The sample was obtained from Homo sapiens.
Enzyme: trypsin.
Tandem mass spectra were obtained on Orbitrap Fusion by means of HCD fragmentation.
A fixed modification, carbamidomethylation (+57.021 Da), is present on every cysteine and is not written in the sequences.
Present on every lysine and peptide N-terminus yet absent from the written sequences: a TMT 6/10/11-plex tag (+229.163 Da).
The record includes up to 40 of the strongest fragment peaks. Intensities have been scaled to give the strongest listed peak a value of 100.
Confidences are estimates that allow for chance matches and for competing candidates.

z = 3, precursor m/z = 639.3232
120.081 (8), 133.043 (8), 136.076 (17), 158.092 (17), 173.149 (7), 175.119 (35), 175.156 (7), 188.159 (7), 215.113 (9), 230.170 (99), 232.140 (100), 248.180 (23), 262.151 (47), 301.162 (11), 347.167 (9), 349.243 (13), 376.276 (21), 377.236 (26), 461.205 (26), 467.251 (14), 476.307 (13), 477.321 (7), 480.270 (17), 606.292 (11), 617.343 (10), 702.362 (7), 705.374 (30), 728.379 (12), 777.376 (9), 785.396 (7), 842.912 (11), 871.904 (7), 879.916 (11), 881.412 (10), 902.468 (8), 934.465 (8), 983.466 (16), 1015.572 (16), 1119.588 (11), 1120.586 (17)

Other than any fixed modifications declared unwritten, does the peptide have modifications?
No, none.

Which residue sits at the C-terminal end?
Arginine, written R.

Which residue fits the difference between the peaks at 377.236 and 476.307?
The difference is 99.071, which corresponds to valine (V), residue mass 99.068.

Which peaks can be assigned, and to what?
[(120.081, "imm. F"), (136.076, "imm. Y"), (158.092, "y1-NH3"), (175.119, "y1"), (215.113, "y2-NH3"), (230.170, "intact tag"), (232.140, "y2"), (347.167, "y3"), (349.243, "a1"), (377.236, "b1"), (461.205, "y4"), (467.251, "y6++"), (476.307, "b2"), (606.292, "y8++"), (702.362, "internal DKDN"), (705.374, "b4"), (728.379, "b8++"), (785.396, "b9++"), (842.912, "b10++"), (983.466, "b6")]

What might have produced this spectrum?
FVNDYDKDNDGR 0.99

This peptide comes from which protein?
Reticulocalbin-2 (RCN2, Q14257), residues 235 to 246.

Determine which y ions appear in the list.
y1, y2, y3, y4, y6 and y8.

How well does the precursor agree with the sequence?
m/z calculated: 639.3232. Resulting error: 0.0 ppm.

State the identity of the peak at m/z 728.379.
The identity of the m/z 728.379 peak is b8++: the first 8 residues (FVNDYDKD), charge 2+.